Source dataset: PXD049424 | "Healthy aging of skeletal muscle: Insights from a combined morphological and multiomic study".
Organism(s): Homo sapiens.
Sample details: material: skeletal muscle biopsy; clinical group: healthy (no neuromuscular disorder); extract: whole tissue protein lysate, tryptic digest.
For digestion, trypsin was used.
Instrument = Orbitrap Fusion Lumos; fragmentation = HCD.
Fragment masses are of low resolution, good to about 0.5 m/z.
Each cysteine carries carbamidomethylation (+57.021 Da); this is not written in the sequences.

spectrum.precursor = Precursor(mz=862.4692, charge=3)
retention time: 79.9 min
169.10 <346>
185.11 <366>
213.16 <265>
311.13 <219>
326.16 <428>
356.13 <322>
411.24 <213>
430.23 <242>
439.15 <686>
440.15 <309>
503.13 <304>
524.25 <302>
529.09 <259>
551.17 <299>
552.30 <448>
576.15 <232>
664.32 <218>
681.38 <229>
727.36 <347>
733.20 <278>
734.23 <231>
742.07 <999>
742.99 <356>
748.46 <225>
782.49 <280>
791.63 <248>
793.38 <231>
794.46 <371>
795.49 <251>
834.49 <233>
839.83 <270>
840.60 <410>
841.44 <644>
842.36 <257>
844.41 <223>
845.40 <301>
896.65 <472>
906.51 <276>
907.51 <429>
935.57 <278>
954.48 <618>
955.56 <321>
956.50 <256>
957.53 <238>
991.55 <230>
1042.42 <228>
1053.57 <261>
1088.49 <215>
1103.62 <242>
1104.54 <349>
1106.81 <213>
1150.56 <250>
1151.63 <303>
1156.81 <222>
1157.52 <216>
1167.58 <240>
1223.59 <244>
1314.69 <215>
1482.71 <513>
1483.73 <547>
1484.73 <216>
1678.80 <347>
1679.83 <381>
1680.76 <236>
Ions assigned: 185.11 [b2] | 356.13 [b4] | 439.15 [y13+++] | 551.17 [b6-NH3] | 664.32 [b7-NH3] | 681.38 [b7] | 727.36 [y8] | 742.07 [y15++] | 782.49 [y16-H2O++ or y23+++] | 791.63 [y16++] | 794.46 [b8] | 839.83 [y17++] | 841.44 [y9] | 842.36 [y9 isotope] | 896.65 [y18++] | 907.51 [b9] | 954.48 [y10] | 955.56 [y10 isotope] | 1053.57 [y11] | 1103.62 [b11] | 1106.81 [y22-H2O++] | 1150.56 [y12-NH3] | 1167.58 [y12] | 1314.69 [y13] | 1482.71 [y15] | 1483.73 [y15 isotope] | 1678.80 [y17] | 1679.83 [y17 isotope]
Match: LAGNPDLILPVPAFNVINGGSHAGNK (0.99)
Modified residues: none | Elemental formula: C116H185N33O34 | Monoisotopic mass: 2584.3762 Da | Share of listed intensity explained: 52% | Protein match: Beta-enolase (ENO3, P13929) | Location: 137-162 | Residues whose order the peaks leave open: L1-A2, G3-N4, P5-L7, P12-A13, G19-K26